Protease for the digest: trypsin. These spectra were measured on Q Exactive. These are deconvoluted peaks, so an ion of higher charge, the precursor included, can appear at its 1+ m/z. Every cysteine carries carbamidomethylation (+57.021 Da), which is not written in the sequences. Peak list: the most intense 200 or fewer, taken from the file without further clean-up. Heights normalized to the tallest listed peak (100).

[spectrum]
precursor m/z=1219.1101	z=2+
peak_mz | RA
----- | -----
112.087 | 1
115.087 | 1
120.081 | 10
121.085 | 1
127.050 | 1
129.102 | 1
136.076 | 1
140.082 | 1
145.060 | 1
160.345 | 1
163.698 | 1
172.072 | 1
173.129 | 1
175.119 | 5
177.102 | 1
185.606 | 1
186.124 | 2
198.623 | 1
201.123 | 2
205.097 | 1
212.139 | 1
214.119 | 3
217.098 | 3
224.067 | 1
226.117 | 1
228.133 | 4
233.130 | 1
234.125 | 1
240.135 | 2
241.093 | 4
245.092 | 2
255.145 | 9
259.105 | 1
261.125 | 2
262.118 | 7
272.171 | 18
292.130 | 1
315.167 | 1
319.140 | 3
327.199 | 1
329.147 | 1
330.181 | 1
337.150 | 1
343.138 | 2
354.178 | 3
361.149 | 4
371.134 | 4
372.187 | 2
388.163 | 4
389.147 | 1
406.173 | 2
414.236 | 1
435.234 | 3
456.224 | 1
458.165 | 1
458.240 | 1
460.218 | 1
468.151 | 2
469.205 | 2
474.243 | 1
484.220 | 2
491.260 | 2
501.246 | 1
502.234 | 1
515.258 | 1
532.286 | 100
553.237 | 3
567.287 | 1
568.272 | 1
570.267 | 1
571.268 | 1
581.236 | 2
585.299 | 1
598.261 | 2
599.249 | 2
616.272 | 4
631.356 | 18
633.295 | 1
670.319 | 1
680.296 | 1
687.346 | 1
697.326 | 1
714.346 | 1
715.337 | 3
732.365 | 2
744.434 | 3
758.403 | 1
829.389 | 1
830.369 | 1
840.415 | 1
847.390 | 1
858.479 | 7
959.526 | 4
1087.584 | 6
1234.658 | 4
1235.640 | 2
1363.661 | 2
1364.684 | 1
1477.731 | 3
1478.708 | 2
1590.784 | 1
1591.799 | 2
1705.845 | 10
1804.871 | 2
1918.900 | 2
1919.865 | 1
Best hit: FNGSLNVDLNEFQTNLVPYPR [0.99]
Mods: none
Elemental formula: C110H165N29O34
Calculated monoisotopic mass: 2436.2074 Da
Error: -0.7 ppm
Share of listed intensity explained: 78%
Cleavages seen: 17 of 20
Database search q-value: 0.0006
Source protein: Tubulin alpha chain (DASC09_039310, A0AAV5QPW4)
Position in protein: 245-265
Observed mass: 2436.206 Da
Order not shown by the fragments: F1-N2, L5-N6, N10-E11
Annotation:
ion	m/z
y_1	175.119
y_2	272.171
y_3	435.234
y_4	532.286
y_5	631.356
y_6	744.434
y_7	858.479
y_8	959.526
y_9	1087.584
y_10	1234.658
y_12	1477.731
y_14	1705.845
b_2	262.118
b_3	319.140
b_4	406.173
b_6	633.295
b_7	732.365
b_8	847.390
b_13	1478.708
y_2-NH3	255.145
y_4-NH3	515.258
b_2-NH3	245.092
b_4-H2O	388.163
b_4-NH3	389.147
b_5-H2O	501.246
b_5-NH3	502.234
b_6-NH3	616.272
b_7-H2O	714.346
b_7-NH3	715.337
b_8-H2O	829.389
b_8-NH3	830.369
a_2	234.125
internal GS-H2O	127.050
internal GS	145.060
internal NG	172.072
internal SL-CO	173.129
internal NV-CO	186.124
internal SL	201.123
internal NV	214.119
internal LN	228.133
internal PY-CO	233.130
internal NGS-H2O	241.093
internal NGS	259.105
internal PY	261.125
internal SLN	315.167
internal NVD	329.147
internal NGSL	372.187
internal SLNV	414.236
imm. R-NH3	112.087
imm. F	120.081
imm. Y	136.076
imm. F isotope	121.085